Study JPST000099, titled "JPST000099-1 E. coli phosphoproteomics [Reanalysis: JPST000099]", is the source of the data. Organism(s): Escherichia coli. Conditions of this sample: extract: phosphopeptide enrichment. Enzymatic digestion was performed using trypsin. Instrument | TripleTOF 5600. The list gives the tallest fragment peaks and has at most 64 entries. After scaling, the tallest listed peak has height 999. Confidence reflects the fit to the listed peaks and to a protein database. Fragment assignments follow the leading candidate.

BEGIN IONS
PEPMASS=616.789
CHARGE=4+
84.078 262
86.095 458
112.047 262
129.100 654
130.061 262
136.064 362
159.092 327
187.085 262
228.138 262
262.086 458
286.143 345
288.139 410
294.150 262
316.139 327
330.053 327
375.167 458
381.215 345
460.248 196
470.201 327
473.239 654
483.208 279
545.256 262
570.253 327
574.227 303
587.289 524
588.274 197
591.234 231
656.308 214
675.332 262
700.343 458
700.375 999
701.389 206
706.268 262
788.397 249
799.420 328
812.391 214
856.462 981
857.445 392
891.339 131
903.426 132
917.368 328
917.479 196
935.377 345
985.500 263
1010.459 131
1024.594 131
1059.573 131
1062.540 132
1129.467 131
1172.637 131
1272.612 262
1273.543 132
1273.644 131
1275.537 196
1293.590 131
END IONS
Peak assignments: 473.239 y3 +YYK, 587.289 y4 +N, 294.150 y4^2, 700.375 y5 +L, 799.420 y6 +V, 856.462 y7 +G, 985.500 y8 +E, 1272.612 y10 +TW, 262.086 b2 +M[Oxidation]N, 375.167 b3 +I, 591.234 b5 +DT, 706.268 b6 +D, 935.377 b8 +TQ, 570.253 y4-17, 574.227 b5-17, 917.368 b8-18, 1275.537 b11-18, 86.095 L/I immonium, 159.092 W immonium
Likeliest peptide: M[Oxidation]NIDTDTQWATWEGVLNYYK
P(correct): 0.99
Other candidates: none found
Formula: C111H158N26O36S; Calculated mass: 2463.1053 Da; Share of listed intensity explained: 47%; Cleavages seen: 12 of 19; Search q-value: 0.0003; Taxon: Escherichia coli; Measured neutral mass: 2463.127 Da; Residues whose order the peaks leave open: M1-N2, D4-T5, T7-Q8, W9-A10, T11-W12, Y18-K20